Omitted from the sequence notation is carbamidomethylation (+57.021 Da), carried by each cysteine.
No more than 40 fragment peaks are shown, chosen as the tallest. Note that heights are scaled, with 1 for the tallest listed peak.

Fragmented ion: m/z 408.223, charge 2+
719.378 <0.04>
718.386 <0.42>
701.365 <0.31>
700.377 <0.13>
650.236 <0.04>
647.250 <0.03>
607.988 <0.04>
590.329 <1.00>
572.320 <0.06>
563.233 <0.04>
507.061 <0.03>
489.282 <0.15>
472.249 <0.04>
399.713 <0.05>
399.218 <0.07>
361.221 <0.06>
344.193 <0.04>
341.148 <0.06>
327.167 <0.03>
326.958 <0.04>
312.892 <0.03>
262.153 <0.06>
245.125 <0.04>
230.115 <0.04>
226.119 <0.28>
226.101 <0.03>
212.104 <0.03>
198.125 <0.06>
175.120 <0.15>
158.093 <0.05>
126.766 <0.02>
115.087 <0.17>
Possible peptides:
- PQTQVSR	99%
Mods: none | Formula: C33H58N12O12 | Monoisotopic mass: 814.4297 Da | Share of listed intensity explained: 84% | Cleavages seen: 6 of 6 | Source protein: DCC-interacting protein 13-beta (APPL2, Q8NEU8) | Location: 549-555 | Protein's organism: Homo sapiens | Residues whose order the peaks leave open: none
Explained peaks:
719.378 <0.04> <?>
718.386 <0.42> <y6>
701.365 <0.31> <y6-NH3>
700.377 <0.13> <y6-H2O>
650.236 <0.04> <?>
647.250 <0.03> <?>
607.988 <0.04> <?>
590.329 <1.00> <y5>
572.320 <0.06> <y5-H2O>
563.233 <0.04> <?>
507.061 <0.03> <?>
489.282 <0.15> <y4>
472.249 <0.04> <y4-NH3>
399.713 <0.05> <precursor-NH3^2>
399.218 <0.07> <precursor-H2O^2>
361.221 <0.06> <y3>
344.193 <0.04> <y3-NH3>
341.148 <0.06> <?>
327.167 <0.03> <b3>
326.958 <0.04> <?>
312.892 <0.03> <?>
262.153 <0.06> <y2>
245.125 <0.04> <y2-NH3>
230.115 <0.04> <int(QT)>
226.119 <0.28> <b2>
226.101 <0.03> <?>
212.104 <0.03> <int(QT-H2O)>
198.125 <0.06> <a2>
175.120 <0.15> <y1>
158.093 <0.05> <y1-NH3>
126.766 <0.02> <?>
115.087 <0.17> <?>

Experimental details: The specimen is from Homo sapiens. Fragmented by HCD.